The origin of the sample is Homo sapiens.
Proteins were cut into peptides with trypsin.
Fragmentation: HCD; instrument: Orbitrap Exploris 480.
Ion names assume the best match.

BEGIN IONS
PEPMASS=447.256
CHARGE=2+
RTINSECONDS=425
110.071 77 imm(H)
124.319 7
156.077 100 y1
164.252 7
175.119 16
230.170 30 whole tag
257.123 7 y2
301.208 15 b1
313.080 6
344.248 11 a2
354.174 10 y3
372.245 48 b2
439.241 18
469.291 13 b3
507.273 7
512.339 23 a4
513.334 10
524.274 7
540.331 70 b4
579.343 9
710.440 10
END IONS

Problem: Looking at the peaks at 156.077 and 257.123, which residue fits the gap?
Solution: Gap: 101.046 | Match: threonine (T) | Residue mass: 101.048

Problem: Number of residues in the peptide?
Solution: Number of residues: 7.

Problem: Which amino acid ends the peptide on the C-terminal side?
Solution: Histidine (H)

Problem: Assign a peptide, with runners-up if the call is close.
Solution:
- (+229.16)-AAPAPTH | 99%